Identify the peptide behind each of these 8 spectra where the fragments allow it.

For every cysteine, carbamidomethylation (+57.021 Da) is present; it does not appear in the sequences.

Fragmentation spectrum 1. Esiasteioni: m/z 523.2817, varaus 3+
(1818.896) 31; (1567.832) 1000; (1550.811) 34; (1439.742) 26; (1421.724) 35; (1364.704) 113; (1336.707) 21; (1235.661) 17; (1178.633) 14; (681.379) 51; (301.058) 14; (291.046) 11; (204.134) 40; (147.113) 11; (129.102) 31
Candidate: VGRRPDQQLQGEGK
Conf.: strong
Elemental formula: C64H110N24O22
Theoretical neutral mass: 1566.8227 Da
Precursor mass error: +0.4 ppm
Protein: SERPINE1 mRNA-binding protein 1 (SERBP1, Q8NC51)
Measured neutral mass: 1566.823 Da
Peak labels:
147.113,y1
204.134,y2
681.379,b6
1178.633,b10
1235.661,b11
1364.704,b12
1421.724,b13
129.102,a2
1336.707,a12
1567.832,p

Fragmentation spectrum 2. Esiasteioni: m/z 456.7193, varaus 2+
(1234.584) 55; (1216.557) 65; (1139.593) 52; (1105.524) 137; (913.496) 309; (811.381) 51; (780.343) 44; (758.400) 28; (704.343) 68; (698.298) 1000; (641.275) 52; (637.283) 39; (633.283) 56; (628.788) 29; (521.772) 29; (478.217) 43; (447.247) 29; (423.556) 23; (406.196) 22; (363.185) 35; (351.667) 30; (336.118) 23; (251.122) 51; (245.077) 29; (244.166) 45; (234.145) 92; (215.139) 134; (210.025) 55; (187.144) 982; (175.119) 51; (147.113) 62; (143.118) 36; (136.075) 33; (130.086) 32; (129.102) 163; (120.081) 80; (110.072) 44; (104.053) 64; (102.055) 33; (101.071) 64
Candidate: TLGYDESK
Conf.: very strong
Elemental formula: C39H61N9O16
Theoretical neutral mass: 911.4236 Da
Precursor mass error: +0.5 ppm
Protein: Espin (ESPN, B1AK53)
Measured neutral mass: 911.424 Da
Peak labels:
147.113,y1
234.145,y2
363.185,y3
478.217,y4
641.275,y5
698.298,y6
811.381,y7
406.196,y7^2
215.139,b2
129.102,y1-H2O
130.086,y1-NH3
187.144,a2
244.166,a3
245.077,internal DE
336.118,internal GYD
102.055,immonium E
136.075,immonium Y

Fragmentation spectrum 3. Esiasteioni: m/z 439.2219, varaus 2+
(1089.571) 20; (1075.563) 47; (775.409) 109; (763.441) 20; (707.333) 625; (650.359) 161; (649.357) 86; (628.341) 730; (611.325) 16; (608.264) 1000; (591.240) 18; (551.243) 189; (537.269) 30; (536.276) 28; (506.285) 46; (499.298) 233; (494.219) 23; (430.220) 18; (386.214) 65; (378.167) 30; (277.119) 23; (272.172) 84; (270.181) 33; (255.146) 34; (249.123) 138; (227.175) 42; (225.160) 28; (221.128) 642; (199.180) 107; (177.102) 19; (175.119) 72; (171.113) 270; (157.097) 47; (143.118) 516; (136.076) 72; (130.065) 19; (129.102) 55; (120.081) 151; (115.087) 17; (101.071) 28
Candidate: GIVGGGMMR
Conf.: very strong
Elemental formula: C35H64N12O10S2
Theoretical neutral mass: 876.4310 Da
Precursor mass error: -2.0 ppm
Protein: Ras GTPase-activating protein-binding protein 2 (G3BP2, Q9UN86)
Measured neutral mass: 876.429 Da
Peak labels:
175.119,y1
494.219,y4
551.243,y5
608.264,y6
707.333,y7
171.113,b2
270.181,b3
591.240,y6-NH3
143.118,a2
430.220,p-H2O^2
129.102,internal VG-CO
157.097,internal VG

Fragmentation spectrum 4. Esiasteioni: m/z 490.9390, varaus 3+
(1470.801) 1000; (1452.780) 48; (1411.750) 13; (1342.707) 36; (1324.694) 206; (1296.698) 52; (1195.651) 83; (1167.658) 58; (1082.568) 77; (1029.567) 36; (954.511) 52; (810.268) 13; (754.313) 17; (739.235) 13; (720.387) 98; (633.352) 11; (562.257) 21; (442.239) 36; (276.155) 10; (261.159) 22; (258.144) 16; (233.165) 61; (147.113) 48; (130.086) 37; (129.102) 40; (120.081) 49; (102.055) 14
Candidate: RVADQLRDQLEK
Conf.: strong
Elemental formula: C61H107N21O21
Theoretical neutral mass: 1469.7950 Da
Precursor mass error: +0.1 ppm
Protein: Myosin-14 (MYH14, Q7Z406)
Measured neutral mass: 1469.795 Da
Peak labels:
147.113,y1
276.155,y2
1029.567,y8
442.239,b4
954.511,b8
1082.568,b9
1195.651,b10
1324.694,b11
129.102,y1-H2O
130.086,y1-NH3
258.144,y2-H2O
1296.698,y11-H2O
120.081,b2-NH3^2
1167.658,a10
1470.801,p
102.055,immonium E

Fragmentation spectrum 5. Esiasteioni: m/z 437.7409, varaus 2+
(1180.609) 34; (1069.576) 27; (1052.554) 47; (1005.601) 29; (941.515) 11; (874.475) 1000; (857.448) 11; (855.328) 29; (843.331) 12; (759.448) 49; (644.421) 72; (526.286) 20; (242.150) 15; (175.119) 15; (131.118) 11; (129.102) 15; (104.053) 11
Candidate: DDILSRR
Conf.: strong
Elemental formula: C35H63N13O13
Theoretical neutral mass: 873.4668 Da
Precursor mass error: +0.5 ppm
Protein: Serine/threonine-protein kinase PRP4 homolog (PRP4K, Q13523)
Measured neutral mass: 873.467 Da
Peak labels:
175.119,y1
644.421,y5
759.448,y6
874.475,p

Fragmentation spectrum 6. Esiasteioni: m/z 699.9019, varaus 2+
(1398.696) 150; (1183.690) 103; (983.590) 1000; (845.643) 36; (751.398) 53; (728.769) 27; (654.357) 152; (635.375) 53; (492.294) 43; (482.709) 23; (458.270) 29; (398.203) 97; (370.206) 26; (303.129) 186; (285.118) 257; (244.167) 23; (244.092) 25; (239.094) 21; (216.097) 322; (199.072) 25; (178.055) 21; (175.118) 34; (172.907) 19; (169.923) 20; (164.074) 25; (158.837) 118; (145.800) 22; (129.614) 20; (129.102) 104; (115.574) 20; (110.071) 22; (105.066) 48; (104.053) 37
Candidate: SQSLPTTLLSPVR
Conf.: strong
Elemental formula: C61H107N17O20
Theoretical neutral mass: 1397.7878 Da
Precursor mass error: +1.0 ppm
Protein: Protein ITPRID2 (ITPRID2, P28290)
Measured neutral mass: 1397.789 Da
Peak labels:
175.118,y1
458.270,y4
983.590,y9
492.294,y9^2
1183.690,y11
216.097,b2
303.129,b3
199.072,b2-NH3
285.118,b3-H2O
398.203,b4-H2O

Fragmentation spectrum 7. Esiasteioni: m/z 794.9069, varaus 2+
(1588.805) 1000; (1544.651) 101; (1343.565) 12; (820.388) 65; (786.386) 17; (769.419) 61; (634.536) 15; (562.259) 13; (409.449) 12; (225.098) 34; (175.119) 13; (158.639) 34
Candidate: REPGAPPDPETPAVR
Conf.: weak
Measured neutral mass: 1587.799 Da
Peak labels:
175.119,y1
769.419,y7
820.388,b8
786.386,p-NH3^2
1588.805,p

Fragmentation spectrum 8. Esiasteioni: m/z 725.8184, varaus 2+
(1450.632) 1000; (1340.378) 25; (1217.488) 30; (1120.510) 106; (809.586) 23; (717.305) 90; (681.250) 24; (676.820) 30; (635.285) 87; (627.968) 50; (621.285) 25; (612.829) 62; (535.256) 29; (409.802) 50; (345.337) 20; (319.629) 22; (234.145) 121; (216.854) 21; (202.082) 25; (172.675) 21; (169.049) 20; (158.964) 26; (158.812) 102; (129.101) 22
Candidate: NSEDEAQEAKDSK
Conf.: strong
Elemental formula: C56H91N17O28
Theoretical neutral mass: 1449.6219 Da
Precursor mass error: +0.2 ppm
Protein: NBAS subunit of NRZ tethering complex (NBAS, A2RRP1)
Measured neutral mass: 1449.622 Da
Peak labels:
234.145,y2
1120.510,y10
202.082,b2
1217.488,b11
129.101,y1-H2O
717.305,p-NH3^2
1450.632,p

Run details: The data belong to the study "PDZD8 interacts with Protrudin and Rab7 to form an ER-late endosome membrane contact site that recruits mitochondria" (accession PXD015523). Species sampled: Homo sapiens. The study identifies interaction partners of the ER protein PDZD8 and of Protrudin (ZFYVE27) to characterise an ER–late endosome membrane contact site. Endogenous proteins were immunoprecipitated from crosslinked HCT116 cells with anti-PDZD8 or anti-Protrudin antibodies, or without antibody as control, in three biological replicates each, and analysed by label-free mass spectrometry. Proteolytic enzyme: trypsin. Measured on Q Exactive Plus. Peaks come from MaxQuant's processed lists, in which most multiply charged fragments are given as 1+.